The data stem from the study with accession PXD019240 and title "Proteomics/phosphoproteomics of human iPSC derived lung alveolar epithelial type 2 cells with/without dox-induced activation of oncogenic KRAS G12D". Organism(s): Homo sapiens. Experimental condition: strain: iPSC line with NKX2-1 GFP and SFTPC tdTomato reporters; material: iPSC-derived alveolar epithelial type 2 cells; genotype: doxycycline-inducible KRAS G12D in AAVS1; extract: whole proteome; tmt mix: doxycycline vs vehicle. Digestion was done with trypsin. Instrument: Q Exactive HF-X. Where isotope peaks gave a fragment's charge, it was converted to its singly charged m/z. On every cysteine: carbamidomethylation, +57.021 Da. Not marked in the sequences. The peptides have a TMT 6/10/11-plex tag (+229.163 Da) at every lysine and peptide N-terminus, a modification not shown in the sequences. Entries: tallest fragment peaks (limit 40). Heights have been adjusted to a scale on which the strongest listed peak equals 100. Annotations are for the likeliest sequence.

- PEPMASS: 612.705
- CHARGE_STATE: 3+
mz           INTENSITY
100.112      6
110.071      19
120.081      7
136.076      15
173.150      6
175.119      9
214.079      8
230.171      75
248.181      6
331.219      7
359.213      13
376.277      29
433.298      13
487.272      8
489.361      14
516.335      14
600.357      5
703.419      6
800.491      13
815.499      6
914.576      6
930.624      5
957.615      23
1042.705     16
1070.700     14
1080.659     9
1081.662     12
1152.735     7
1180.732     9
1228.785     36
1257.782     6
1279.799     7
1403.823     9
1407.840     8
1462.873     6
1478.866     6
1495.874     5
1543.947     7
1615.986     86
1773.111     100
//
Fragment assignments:
| m/z | ion |
|---|---|
| 376.277 | y1+ +K |
| 433.298 | y2+ +G |
| 359.213 | b1+ +E |
| 487.272 | b2+ +Q |
| 600.357 | b3+ +L |
| 957.615 | b4+ +K |
| 1070.700 | b5+ +I |
| 1403.823 | b7+ +WM[+15.9949] |
| 516.335 | y3-CH4SO+ |
| 815.499 | y5-CH4SO+ |
| 331.219 | a1+ |
| 1042.705 | a5+ |
| 230.171 | tag ion |
ID: EQLKIWM[+15.9949]GK, very strong
Chemical formula: C76[13C]12H145N16[15N]3O20S | Cleavages seen: 7 of 8 | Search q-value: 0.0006